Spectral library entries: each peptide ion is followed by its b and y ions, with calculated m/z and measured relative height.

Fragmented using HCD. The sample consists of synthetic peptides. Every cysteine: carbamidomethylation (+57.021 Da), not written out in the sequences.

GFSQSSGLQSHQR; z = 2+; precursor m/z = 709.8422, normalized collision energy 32
(175.119 | 13) y1 | (205.097 | 30) b2 | (292.129 | 11) b3 | (303.178 | 16) y2 | (413.220 | 2) y7++ | (420.188 | 1) b4 | (440.236 | 12) y3 | (456.736 | 6) y8++ | (500.252 | 10) y9++ | (507.220 | 3) b5 |
(527.268 | 33) y4 | (564.281 | 7) y10++ | (607.797 | 34) y11++ | (655.327 | 32) y5 | (681.331 | 4) y12++ | (764.357 | 1) b8 | (768.411 | 13) y6 | (825.433 | 46) y7 | (912.465 | 60) y8 | (999.497 | 100) y9 |
(1116.507 | 3) b11 | (1127.555 | 16) y10 | (1214.587 | 18) y11 | (1244.565 | 3) b12

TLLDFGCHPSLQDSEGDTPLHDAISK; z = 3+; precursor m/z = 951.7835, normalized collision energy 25
(147.113 | 18) y1 | (215.139 | 93) b2 | (234.145 | 29) y2 | (328.223 | 22) b3 | (418.266 | 19) y4 | (440.748 | 18) y8++ | (443.250 | 19) b4 | (491.272 | 37) y9++ | (533.293 | 14) y5 | (577.296 | 22) y11++ |
(590.318 | 7) b5 | (647.340 | 8) b6 | (670.352 | 18) y6 | (685.332 | 37) y13++ | (742.847 | 15) y14++ | (807.371 | 12) b7 | (850.883 | 8) b15++ | (880.489 | 55) y8 | (936.907 | 16) b17++ | (944.429 | 33) b8 |
(955.461 | 59) y18++ | (981.536 | 26) y9 | (987.431 | 23) b18++ | (1023.990 | 26) y19++ | (1104.005 | 19) y20++ | (1128.514 | 100) b10 | (1132.516 | 63) y21++ | (1153.585 | 36) y11 | (1206.050 | 33) y22++ | (1218.542 | 10) b22++ |
(1241.598 | 18) b11 | (1254.061 | 12) b23++ | (1263.564 | 59) y23++ | (1282.627 | 10) y12 | (1310.603 | 22) b24++ | (1320.106 | 62) y24++ | (1354.119 | 14) b25++ | (1369.659 | 18) y13 | (1484.686 | 21) y14

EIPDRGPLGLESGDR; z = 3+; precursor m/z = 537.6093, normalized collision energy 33
(175.119 | 7) y1 | (243.134 | 5) b2 | (347.167 | 3) y3 | (434.199 | 14) y4 | (468.251 | 1) b9++ | (563.242 | 14) y5 | (578.807 | 9) y11++ | (636.321 | 4) y12++ | (676.326 | 8) y6 | (684.847 | 100) y13++ |
(733.348 | 8) y7 | (935.495 | 2) b9 | (1000.506 | 2) y10

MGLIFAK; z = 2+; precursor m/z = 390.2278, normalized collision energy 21
(147.113 | 5) y1 | (189.069 | 15) b2 | (218.150 | 4) y2 | (296.197 | 2) y5++ | (302.153 | 8) b3 | (365.218 | 10) y3 | (478.302 | 18) y4 | (591.386 | 18) y5 | (648.408 | 100) y6

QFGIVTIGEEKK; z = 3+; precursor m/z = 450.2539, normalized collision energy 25
(147.113 | 10) y1 | (275.208 | 12) y2 | (276.134 | 3) b2 | (295.661 | 11) y5++ | (333.156 | 1) b3 | (352.203 | 20) y6++ | (402.727 | 29) y7++ | (404.250 | 6) y3 | (446.240 | 7) b4 | (452.261 | 79) y8++ |
(508.803 | 5) y9++ | (533.293 | 6) y4 | (537.314 | 61) y10++ | (545.308 | 7) b5 | (590.314 | 100) y5 | (601.824 | 2) b11++ | (610.848 | 8) y11++ | (646.356 | 8) b6 | (703.398 | 36) y6 | (804.446 | 31) y7 |
(903.515 | 11) y8

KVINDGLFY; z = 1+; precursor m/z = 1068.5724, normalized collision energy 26
(329.150 | 4) y2 | (341.255 | 5) b3 | (455.298 | 10) b4 | (499.255 | 4) y4 | (570.325 | 71) b5 | (627.346 | 12) b6 | (728.325 | 11) y6 | (740.430 | 89) b7 | (841.409 | 16) y7 | (887.499 | 100) b8 |
(940.477 | 4) y8

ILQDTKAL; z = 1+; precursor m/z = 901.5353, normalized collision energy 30
(227.175 | 31) b2 | (331.234 | 42) y3 | (355.234 | 44) b3 | (432.282 | 45) y4 | (470.261 | 28) b4 | (547.309 | 21) y5 | (571.309 | 51) b5 | (675.367 | 17) y6 | (699.404 | 18) b6 | (770.441 | 100) b7

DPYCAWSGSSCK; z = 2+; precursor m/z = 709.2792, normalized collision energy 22
(147.113 | 10) y1 | (213.087 | 31) b2 | (307.143 | 9) y2 | (376.150 | 46) b3 | (394.175 | 15) y3 | (481.208 | 11) y4 | (521.708 | 6) y9++ | (536.181 | 49) b4 | (538.229 | 39) y5 | (603.239 | 63) y10++ |
(607.218 | 55) b5 | (625.261 | 82) y6 | (651.766 | 41) y11++ | (793.297 | 37) b6 | (811.340 | 86) y7 | (880.329 | 16) b7 | (882.377 | 100) y8 | (1024.383 | 9) b9 | (1042.408 | 91) y9 | (1111.415 | 2) b10 |
(1205.471 | 28) y10 | (1271.446 | 3) b11

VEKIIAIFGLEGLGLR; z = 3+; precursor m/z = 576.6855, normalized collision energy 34
(175.119 | 13) y1 | (229.118 | 4) b2 | (229.658 | 1) y4++ | (288.203 | 4) y2 | (345.224 | 31) y3 | (357.213 | 4) b3 | (379.232 | 2) y7++ | (458.309 | 12) y4 | (470.297 | 8) b4 | (481.277 | 4) y9++ |
(486.300 | 1) b9++ | (515.330 | 100) y5 | (583.381 | 8) b5 | (644.373 | 84) y6 | (654.419 | 28) b6 | (757.457 | 21) y7 | (767.503 | 19) b7 | (814.478 | 68) y8 | (914.571 | 2) b8 | (961.547 | 25) y9 |
(971.592 | 17) b9 | (1074.631 | 2) y10 | (1084.677 | 2) b10 | (1145.668 | 1) y11 | (1270.741 | 1) b12

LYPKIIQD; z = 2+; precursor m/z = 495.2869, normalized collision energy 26
(134.045 | 2) y1 | (262.103 | 3) y2 | (277.155 | 20) b2 | (357.213 | 27) y6++ | (375.187 | 2) y3 | (488.271 | 1) y4 | (616.366 | 2) y5 | (713.419 | 100) y6 | (728.471 | 2) b6 | (876.483 | 3) y7

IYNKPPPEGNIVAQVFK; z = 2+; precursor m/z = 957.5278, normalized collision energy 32
(147.113 | 9) y1 | (277.155 | 40) b2 | (294.181 | 21) y2 | (391.198 | 24) b3 | (393.250 | 7) y3 | (519.293 | 8) b4 | (521.308 | 4) y4 | (555.783 | 3) b10++ | (601.332 | 6) y11++ | (612.325 | 2) b11++ |
(616.345 | 16) b5 | (649.859 | 25) y12++ | (661.859 | 1) b12++ | (691.414 | 6) y6 | (698.385 | 36) y13++ | (761.407 | 1) b14++ | (762.433 | 6) y14++ | (900.986 | 1) y16++ | (918.541 | 2) y8 | (975.562 | 8) y9 |
(1104.605 | 4) y10 | (1110.558 | 3) b10 | (1201.658 | 18) y11 | (1223.642 | 2) b11 | (1298.710 | 39) y12 | (1322.710 | 2) b12 | (1393.747 | 2) b13 | (1395.763 | 100) y13 | (1521.806 | 2) b14

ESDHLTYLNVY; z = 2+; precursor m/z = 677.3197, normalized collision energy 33
(182.081 | 100) y1 | (281.150 | 32) y2 | (469.168 | 17) b4 | (582.252 | 46) b5 | (683.299 | 39) b6 | (846.363 | 62) b7 | (959.447 | 51) b8 | (1073.490 | 66) b9 | (1172.558 | 9) b10